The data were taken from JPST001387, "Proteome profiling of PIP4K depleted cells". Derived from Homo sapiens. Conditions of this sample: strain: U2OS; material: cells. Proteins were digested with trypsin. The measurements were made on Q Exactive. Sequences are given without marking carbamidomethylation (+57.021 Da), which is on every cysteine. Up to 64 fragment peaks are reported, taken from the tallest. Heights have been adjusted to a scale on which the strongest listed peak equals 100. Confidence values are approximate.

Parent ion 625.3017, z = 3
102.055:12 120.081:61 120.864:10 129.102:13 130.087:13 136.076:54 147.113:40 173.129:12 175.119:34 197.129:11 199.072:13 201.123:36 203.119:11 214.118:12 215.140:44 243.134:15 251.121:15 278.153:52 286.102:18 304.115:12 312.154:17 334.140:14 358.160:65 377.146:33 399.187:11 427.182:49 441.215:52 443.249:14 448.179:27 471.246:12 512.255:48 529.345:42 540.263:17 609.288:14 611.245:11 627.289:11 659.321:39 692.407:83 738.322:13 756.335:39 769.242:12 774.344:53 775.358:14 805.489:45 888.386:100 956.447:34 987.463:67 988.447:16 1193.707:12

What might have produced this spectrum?
LEDLSESIVNDFAYMK
Probability correct: 0.99

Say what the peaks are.
102.06 imm E; 120.08 imm F; 129.10 y1-H2O; 130.09 y1-NH3; 136.08 imm Y; 147.11 y1; 173.13 internal-LS-CO; 201.12 internal-LS; 214.12 internal-VN; 215.14 a2; 243.13 b2; 278.15 y2; 286.10 internal-SES-H2O; 304.12 internal-SES; 334.14 internal-DFA; 358.16 b3; 377.15 internal-NDF; 441.22 y3; 443.25 a4; 471.25 b4; 512.26 y4; 540.26 b5-H2O; 659.32 y5; 756.34 b7-H2O; 774.34 b7; 888.39 y7; 987.46 y8